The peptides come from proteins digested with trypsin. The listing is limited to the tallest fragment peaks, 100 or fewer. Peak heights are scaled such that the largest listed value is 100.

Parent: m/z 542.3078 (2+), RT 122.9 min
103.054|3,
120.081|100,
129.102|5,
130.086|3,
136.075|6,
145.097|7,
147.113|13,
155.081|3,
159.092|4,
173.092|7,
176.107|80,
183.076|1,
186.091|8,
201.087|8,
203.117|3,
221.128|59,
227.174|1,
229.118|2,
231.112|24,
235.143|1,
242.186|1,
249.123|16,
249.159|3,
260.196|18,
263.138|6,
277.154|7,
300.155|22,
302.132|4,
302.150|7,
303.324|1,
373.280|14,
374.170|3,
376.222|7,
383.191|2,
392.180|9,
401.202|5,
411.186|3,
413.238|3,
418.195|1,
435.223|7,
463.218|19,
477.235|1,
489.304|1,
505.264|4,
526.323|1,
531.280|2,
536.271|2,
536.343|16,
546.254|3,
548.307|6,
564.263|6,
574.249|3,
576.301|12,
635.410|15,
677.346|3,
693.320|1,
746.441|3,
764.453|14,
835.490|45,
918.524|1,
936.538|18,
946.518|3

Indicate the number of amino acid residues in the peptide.
Residue count: 9.

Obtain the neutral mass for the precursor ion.
1082.601 Da; that is (m/z − 1.00728) times 2.

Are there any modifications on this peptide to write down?
None to report.

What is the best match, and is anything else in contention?
FTAEVYILK, 0.99

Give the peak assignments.
F immonium (120.081); y(1)-H2O (129.102); y(1)-NH3 (130.086); Y immonium (136.075); internal TA-CO (145.097); y(1) (147.113); internal TA-H2O (155.081); internal TA (173.092); internal AE-H2O (183.076); internal AE (201.087); a(2) (221.128); internal IL (227.174); internal EV (229.118); b(2)-H2O (231.112); internal VY-CO (235.143); y(2)-H2O (242.186); b(2) (249.123); internal YI-CO (249.159); y(2) (260.196); internal VY (263.138); internal YI (277.154); internal AEV (300.155); internal TAE (302.132); b(3)-H2O (302.150); y(3) (373.280); internal EVY-H2O (374.170); internal VYI (376.222); internal EVY (392.180); internal TAEV (401.202); internal AEVY (463.218); internal VYIL (489.304); internal EVYI (505.264); y(4) (536.343); y(5) (635.410); b(6)-H2O (693.320); y(6)-H2O (746.441); y(6) (764.453); y(7) (835.490); y(8)-H2O (918.524); y(8) (936.538)